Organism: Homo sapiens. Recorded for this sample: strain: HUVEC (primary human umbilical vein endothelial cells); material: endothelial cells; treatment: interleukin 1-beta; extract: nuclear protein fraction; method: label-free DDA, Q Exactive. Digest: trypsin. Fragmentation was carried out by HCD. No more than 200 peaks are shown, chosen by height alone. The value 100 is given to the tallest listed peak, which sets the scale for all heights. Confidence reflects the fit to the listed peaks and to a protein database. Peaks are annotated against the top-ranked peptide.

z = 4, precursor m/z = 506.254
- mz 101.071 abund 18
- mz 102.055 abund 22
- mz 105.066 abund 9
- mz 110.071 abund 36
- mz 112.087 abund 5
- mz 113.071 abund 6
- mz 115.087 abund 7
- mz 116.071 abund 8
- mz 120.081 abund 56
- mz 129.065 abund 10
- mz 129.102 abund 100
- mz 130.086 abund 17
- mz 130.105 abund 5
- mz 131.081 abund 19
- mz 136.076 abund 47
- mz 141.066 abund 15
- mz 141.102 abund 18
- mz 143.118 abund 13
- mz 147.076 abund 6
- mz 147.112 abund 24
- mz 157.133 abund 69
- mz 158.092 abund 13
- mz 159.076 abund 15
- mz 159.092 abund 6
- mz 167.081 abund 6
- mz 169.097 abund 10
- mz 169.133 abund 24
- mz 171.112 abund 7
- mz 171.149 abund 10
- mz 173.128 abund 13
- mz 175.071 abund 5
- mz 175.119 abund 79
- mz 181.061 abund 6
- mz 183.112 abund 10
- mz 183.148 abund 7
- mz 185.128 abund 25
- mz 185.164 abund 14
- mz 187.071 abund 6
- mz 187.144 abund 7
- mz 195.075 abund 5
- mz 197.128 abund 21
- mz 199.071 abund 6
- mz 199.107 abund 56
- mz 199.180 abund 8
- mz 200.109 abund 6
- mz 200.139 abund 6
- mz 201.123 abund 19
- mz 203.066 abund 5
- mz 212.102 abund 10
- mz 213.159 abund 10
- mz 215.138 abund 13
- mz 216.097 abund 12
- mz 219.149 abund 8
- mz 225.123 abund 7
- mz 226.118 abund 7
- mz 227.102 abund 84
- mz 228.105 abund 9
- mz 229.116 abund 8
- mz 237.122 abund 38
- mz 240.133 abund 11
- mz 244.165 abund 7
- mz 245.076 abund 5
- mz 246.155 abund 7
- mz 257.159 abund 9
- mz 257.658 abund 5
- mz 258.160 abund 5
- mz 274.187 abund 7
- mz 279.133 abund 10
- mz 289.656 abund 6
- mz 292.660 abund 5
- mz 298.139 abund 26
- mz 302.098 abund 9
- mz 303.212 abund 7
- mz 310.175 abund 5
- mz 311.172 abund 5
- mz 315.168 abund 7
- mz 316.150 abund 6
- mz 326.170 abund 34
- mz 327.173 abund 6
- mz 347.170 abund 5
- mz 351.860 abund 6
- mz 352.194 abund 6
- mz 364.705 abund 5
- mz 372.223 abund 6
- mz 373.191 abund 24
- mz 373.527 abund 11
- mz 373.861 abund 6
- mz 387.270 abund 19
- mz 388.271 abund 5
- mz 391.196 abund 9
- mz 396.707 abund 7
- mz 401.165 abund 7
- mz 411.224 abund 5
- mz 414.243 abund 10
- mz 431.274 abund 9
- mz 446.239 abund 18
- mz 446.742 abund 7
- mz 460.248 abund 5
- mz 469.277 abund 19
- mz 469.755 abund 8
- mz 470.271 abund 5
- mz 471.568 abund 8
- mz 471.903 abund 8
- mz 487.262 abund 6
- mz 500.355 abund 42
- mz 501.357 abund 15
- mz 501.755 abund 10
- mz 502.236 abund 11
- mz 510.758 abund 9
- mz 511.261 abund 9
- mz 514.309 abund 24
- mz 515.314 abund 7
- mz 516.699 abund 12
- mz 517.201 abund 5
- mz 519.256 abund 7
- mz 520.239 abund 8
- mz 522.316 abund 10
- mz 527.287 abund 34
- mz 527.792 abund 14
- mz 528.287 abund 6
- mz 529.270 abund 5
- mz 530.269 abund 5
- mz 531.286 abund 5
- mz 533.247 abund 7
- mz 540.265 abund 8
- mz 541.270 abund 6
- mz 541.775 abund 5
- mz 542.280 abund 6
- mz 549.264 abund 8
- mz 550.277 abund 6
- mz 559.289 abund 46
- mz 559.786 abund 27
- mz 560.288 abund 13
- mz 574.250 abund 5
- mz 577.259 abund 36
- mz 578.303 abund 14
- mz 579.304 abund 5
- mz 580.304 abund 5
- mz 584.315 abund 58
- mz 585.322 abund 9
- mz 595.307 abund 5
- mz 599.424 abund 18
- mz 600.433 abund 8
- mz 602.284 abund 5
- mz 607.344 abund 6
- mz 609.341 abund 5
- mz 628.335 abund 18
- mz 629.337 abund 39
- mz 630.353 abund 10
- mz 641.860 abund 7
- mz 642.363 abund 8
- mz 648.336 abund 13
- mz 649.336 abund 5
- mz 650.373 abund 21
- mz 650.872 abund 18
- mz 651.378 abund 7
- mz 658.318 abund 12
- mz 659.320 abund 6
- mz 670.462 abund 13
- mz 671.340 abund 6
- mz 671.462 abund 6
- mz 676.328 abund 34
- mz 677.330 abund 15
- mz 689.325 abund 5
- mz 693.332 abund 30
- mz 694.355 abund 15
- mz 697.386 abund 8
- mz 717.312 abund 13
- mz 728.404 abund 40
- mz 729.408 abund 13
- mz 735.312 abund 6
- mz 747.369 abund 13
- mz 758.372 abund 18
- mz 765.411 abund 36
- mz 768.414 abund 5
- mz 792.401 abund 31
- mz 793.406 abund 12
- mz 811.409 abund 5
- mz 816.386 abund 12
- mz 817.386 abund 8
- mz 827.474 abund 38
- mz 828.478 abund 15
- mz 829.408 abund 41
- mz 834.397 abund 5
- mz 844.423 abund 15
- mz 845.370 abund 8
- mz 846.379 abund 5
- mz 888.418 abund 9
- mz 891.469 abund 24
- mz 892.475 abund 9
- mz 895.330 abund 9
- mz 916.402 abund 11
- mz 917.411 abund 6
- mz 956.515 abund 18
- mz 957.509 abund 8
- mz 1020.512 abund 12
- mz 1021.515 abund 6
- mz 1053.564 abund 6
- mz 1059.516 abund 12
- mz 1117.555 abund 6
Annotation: 175.119 -> y1; 120.081 -> immonium F; 559.289 -> y9++; 728.404 -> y6-CH4SO; 629.337 -> y5-CH4SO; 827.474 -> y7-CH4SO; 577.259 -> b5; 676.328 -> b6; 527.287 -> y9-CH4SO++; 326.170 -> int(PEV); 792.401 -> y6; 693.332 -> y5; 559.786 -> y9++ isotope; 298.139 -> int(APE); 891.469 -> y7; 514.309 -> y4-CH4SO; 373.191 -> y9+++; 102.055 -> immonium E; 956.515 -> y8-CH4SO; 446.239 -> y7++; 101.071 -> immonium Q; 677.330 -> b6 isotope; 828.478 -> y7-CH4SO isotope; 527.792 -> y9-CH4SO++ isotope; 578.303 -> y4; 158.092 -> y1-NH3; 560.288 -> y9++ 2nd isotope; 729.408 -> y6-CH4SO isotope; 648.336 -> a6; 747.369 -> b7; 1020.512 -> y8; 816.386 -> b8-H2O; 793.406 -> y6 isotope; 658.318 -> b6-H2O; 373.527 -> y9+++ isotope; 414.243 -> y3-NH3; 511.261 -> y8++ isotope; 892.475 -> y7 isotope; 510.758 -> y8++; 431.274 -> y3; 888.418 -> b9-NH3; 391.196 -> b3; 302.098 -> int(DEG); 520.239 -> b4; 817.386 -> b8-H2O isotope; 540.265 -> int(PEVVD); 549.264 -> a5; 396.707 -> y6++; 446.742 -> y7++ isotope; 315.168 -> y5-CH4SO++; 401.165 -> int(DEGV); 515.314 -> y4-CH4SO isotope; 303.212 -> y2; 1053.564 -> y9-CH4SO; 1021.515 -> y8 isotope; 1117.555 -> y9; 659.320 -> b6-H2O isotope; 373.861 -> y9+++ 2nd isotope; 541.270 -> int(PEVVD) isotope; 550.277 -> y9-H2O++; 327.173 -> int(PEV) isotope; 289.656 -> y4++; 364.705 -> y6-CH4SO++; 347.170 -> y5++; 579.304 -> y4 isotope; 112.087 -> immonium R-NH3; 257.658 -> y4-CH4SO++; 834.397 -> b8; 649.336 -> a6 isotope
Call: KFDEGVASAPEVVDM[Oxidation]QKR
Match probability: 99%
Modifications: oxidation on M15 | Elemental formula: C86H140N24O30S